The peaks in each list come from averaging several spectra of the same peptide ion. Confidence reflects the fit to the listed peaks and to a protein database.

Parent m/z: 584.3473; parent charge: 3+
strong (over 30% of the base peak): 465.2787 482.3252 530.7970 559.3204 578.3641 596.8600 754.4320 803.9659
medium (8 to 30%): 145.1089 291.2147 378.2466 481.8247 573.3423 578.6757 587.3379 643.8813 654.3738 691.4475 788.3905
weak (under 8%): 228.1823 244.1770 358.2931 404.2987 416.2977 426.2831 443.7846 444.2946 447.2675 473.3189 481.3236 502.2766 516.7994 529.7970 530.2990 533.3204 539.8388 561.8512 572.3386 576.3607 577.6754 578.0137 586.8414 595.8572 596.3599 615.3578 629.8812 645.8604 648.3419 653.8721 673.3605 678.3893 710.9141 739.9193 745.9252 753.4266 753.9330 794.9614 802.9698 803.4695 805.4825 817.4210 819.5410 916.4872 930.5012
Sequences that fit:
1. [+144.1021]-VSLDNDK[+144.1021]ILSSK[+144.1021] - near certain
Chemical formula: C68[13C]9H135N18[15N]3O24 | Theoretical neutral mass: 1750.0202 Da | Share of listed intensity explained: 76% | Bonds covered: 11 of 11 | Order taken from the database: none
Matched peaks:
whole tag: 145.1089
b1: 244.1770
y1: 291.2147
y2: 378.2466
a3: 416.2977
b3-H2O: 426.2831
b3: 444.2946
y3-H2O: 447.2675
y3: 465.2787
y6-H2O^2: 473.3189
y6^2: 482.3252
NDK[+144.1021] internal: 502.2766
b7^2: 530.7970
y7^2: 539.8388
b4: 559.3204
y4: 578.3641
prec-NH3^3: 578.6757
b8^2: 587.3379
y8^2: 596.8600
NDK[+144.1021]I internal: 615.3578
b9^2: 643.8813
y9-NH3^2: 645.8604
y9^2: 654.3738
b5: 673.3605
b10-H2O^2: 678.3893
y5: 691.4475
y10^2: 710.9141
y11-NH3^2: 745.9252
y11^2: 754.4320
b6: 788.3905

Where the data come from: Sample species: Plasmodium falciparum. Fragmentation type: HCD.